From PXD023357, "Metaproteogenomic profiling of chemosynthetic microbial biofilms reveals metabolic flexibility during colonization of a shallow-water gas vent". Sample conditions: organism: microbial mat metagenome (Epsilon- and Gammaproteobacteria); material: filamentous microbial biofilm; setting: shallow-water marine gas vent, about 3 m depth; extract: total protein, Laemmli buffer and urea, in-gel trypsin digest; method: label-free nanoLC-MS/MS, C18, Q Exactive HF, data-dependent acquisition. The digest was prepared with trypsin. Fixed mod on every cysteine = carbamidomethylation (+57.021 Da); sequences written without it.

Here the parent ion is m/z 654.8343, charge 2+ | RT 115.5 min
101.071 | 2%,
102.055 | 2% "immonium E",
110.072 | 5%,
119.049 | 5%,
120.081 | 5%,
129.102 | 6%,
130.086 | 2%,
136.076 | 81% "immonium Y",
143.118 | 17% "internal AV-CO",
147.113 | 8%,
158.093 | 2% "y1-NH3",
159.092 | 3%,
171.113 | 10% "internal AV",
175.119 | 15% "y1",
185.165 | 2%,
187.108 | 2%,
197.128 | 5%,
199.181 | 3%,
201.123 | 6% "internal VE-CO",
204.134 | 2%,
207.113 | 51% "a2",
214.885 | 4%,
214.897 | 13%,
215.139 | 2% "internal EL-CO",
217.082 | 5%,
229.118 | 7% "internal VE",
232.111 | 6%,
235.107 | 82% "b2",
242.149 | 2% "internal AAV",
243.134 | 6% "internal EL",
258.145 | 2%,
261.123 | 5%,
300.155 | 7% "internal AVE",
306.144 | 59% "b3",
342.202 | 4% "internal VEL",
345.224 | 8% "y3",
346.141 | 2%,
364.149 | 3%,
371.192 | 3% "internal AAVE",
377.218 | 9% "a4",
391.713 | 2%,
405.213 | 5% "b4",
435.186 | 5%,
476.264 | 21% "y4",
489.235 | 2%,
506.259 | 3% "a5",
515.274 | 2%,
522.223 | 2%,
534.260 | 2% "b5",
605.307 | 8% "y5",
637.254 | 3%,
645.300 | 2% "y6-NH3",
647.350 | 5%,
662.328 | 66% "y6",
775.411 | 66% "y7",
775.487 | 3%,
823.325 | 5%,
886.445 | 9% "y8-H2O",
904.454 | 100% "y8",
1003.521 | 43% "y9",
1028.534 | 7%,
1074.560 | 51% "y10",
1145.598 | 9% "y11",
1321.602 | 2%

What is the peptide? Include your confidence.
YAAVELGEMGIR (prob. 0.99)
Another precursor seems to contribute: YPIEHGIITNWDDMEK, charge 3, m/z 654.31; its peaks: y1 147.113, b2 261.123, y4 522.223, y5 637.254, y6 823.325, y11 1321.602